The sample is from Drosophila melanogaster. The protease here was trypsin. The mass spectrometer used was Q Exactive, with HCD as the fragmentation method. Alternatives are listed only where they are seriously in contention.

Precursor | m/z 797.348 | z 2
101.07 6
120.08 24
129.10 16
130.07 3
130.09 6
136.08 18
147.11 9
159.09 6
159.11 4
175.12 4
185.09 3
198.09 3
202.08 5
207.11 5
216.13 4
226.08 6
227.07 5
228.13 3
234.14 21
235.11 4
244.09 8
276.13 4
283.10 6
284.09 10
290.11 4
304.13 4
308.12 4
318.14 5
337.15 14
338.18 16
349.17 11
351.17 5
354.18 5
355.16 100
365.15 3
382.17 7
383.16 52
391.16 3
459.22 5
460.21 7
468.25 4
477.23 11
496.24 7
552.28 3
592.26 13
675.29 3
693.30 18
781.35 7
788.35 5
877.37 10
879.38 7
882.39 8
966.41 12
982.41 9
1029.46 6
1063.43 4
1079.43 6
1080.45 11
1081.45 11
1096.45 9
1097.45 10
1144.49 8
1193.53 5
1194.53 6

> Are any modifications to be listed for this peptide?
None.

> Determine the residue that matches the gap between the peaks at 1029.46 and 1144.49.
Delta = 115.03; match: aspartate (D) (residue mass 115.03).

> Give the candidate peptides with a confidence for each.
SSFQDFTGGDVDYR - secure

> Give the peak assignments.
| m/z | ion |
|---|---|
| 101.07 | Imm-Q |
| 120.08 | Imm-F |
| 136.08 | Imm-Y |
| 175.12 | y1 |
| 304.13 | b3-H2O |
| 338.18 | y2 |
| 382.17 | y7-H2O^2 |
| 552.28 | y4 |
| 781.35 | y7 |
| 882.39 | y8 |
| 1029.46 | y9 |
| 1144.49 | y10 |

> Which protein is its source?
RE28759p (CG15160, Q8MQN9), residues 390 to 403.

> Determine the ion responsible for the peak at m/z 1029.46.
Ion: y9. m/z: 1029.46. Corresponds to the last 9 residues (FTGGDVDYR), charge 1+.

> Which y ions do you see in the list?
y1, y2, y4, y7, y8, y9 and y10.

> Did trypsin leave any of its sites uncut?
No missed cleavages.